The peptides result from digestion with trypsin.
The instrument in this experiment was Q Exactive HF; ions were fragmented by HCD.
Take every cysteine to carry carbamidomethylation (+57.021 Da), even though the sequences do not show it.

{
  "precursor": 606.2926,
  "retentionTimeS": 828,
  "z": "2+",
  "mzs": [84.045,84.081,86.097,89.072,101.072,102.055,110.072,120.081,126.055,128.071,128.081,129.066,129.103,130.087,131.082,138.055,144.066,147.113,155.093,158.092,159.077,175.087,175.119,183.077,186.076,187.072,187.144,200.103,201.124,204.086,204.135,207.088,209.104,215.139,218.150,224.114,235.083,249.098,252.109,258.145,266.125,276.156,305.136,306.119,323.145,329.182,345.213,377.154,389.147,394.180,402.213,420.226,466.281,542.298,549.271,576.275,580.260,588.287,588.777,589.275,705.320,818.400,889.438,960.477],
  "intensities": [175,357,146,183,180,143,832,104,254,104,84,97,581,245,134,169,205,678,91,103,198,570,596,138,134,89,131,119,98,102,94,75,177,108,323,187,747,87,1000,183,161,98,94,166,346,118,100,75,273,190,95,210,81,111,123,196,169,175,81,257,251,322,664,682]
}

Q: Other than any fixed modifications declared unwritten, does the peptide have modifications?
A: No modification to report.

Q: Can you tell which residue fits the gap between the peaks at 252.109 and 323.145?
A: That is a gap of 71.036, so it matches alanine (A) (residue mass 71.037).

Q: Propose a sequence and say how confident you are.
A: NHAAIEAQSDR (confident, 99%)

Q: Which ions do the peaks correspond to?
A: 84.05 imm. E-H2O | 86.10 imm. L/I | 101.07 imm. Q | 102.06 imm. E | 110.07 imm. H | 158.09 y1-NH3 | 175.12 y1 | 200.10 internal-AQ | 209.10 internal-HA | 224.11 a2 | 235.08 b2-NH3 | 252.11 b2 | 305.14 b3-H2O | 306.12 b3-NH3 | 323.15 b3 | 377.15 b4-NH3 | 394.18 b4 | 549.27 y10^2 | 576.28 y5 | 705.32 y6 | 818.40 y7 | 889.44 y8 | 960.48 y9

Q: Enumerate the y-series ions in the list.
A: y1, y5, y6, y7, y8, y9 and y10.